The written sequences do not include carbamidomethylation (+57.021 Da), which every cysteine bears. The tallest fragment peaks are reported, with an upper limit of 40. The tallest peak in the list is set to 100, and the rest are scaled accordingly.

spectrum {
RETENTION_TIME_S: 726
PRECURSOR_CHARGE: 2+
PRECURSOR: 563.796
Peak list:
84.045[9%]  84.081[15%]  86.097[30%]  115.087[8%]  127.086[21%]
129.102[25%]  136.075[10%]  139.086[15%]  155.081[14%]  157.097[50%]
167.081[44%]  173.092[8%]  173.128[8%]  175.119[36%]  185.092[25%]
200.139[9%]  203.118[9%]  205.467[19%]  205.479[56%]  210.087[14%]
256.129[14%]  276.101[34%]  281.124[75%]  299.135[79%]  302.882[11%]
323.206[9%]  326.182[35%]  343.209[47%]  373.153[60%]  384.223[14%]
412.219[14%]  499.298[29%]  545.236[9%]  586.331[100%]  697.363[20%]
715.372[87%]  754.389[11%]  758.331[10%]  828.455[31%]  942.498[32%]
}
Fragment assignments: y1 at 175.12, y3 at 343.21, y5 at 499.30, y6 at 586.33, y7 at 715.37, y8 at 828.46, y9 at 942.50, b2 at 185.09, b3 at 299.14, b4 at 412.22, y3-NH3 at 326.18, y7-H2O at 697.36, b2-H2O at 167.08, b3-H2O at 281.12, a2 at 157.10, a4 at 384.22, E-H2O immonium at 84.05, L/I immonium at 86.10
Top hit: [Delta:H(2)C(2)]-ASNLESGVPAR (90%)
PTMs: an acetaldehyde adduct on the N-terminus | Calculated monoisotopic mass: 1125.5778 Da | Bond coverage: 7 of 10 | Stretches of unproven order: A1-S2, G7-V8, P9-A10

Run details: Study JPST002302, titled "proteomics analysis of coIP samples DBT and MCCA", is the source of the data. The sample material stems from Mus musculus. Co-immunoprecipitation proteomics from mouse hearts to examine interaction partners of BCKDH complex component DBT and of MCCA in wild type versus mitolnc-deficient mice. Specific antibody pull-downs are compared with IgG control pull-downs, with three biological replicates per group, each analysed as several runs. Heart lysates in RIPA buffer immunoprecipitated with anti-DBT, anti-MCCA or IgG on protein G beads; tryptic peptides analysed label-free by nanoLC C18 on Q Exactive HF, positive ESI, data-dependent acquisition. Experimental condition: treatment: IgG control pull-down. Proteolysis was carried out with trypsin. Peptides were fragmented with HCD.